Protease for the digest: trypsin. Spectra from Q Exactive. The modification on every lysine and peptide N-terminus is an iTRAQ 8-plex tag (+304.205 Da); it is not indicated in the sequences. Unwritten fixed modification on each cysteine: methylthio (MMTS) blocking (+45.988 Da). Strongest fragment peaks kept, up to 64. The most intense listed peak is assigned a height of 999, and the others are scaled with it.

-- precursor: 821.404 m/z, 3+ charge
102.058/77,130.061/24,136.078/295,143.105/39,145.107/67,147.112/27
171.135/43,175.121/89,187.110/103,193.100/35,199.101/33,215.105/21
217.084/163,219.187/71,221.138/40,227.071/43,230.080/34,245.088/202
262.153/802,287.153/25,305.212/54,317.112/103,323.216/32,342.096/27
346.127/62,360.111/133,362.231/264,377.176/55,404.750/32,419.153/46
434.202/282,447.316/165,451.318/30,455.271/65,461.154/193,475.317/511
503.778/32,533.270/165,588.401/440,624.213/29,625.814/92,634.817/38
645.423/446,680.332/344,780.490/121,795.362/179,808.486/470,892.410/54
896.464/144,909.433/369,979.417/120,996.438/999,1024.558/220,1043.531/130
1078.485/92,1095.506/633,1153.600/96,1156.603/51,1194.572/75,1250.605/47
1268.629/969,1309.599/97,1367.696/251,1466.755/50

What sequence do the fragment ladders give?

The precursor ion (m/z 821.404, charge 3+) has a neutral mass of 2461.190 Da.

The y-ion series, read from the C-terminus, with a start of 19.018 (water plus a proton):
y1 175.121: +156.103 = R
y2 262.153: +87.032 = S
y3 377.176: +115.023 = D
y4 434.202: +57.026 = G
y5 533.270: +99.068 = V
y6 680.332: +147.062 = F
y7 795.362: +115.030 = D
y9 996.438: +201.076 = possibly N + S
y10 1095.506: +99.068 = V
y11 1194.572: +99.066 = V
y12 1309.599: +115.027 = D
Subtracting the last y ion from MH+: 1152.60 = a stretch of undetermined residues

For the b series, read from the N-terminus and start from a proton (1.007):
b1 362.231: +361.224 = G with the terminal +304.21
b2 475.317: +113.086 = L/I
b3 588.401: +113.084 = L/I
b4 645.423: +57.022 = G
b5 808.486: +163.063 = Y
b7 1024.558: +216.072 = possibly D + T, or E + S
b8 1153.600: +129.042 = E
b9 1268.629: +115.029 = D
b10 1367.696: +99.067 = V
b11 1466.755: +99.059 = V

Reading, N- to C-terminus: GLLGY<gap 216.072>EDVV<gap 201.076>DFVGDSR (unresolved stretches are given as masses). Any L could be I.

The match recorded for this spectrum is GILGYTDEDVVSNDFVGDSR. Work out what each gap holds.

216.072: TD, 216.075 by calculation
201.076: SN, 201.075 by calculation
Whole peptide: calculated 2461.192 Da, measured 2461.190.

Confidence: secure
Identified fragments:
mz,ion
136.078,Imm-Y
175.121,y1
262.153,y2
305.212,whole tag
346.127,internal TDE
362.231,b1
377.176,y3
434.202,y4
461.154,internal TDED
475.317,b2
533.270,y5
588.401,b3
645.423,b4
680.332,y6
780.490,a5
795.362,y7
808.486,b5
979.417,y9-NH3
996.438,y9
1024.558,b7
1078.485,y10-NH3
1095.506,y10
1153.600,b8
1194.572,y11
1250.605,b9-H2O
1268.629,b9
1309.599,y12
1367.696,b10
1466.755,b11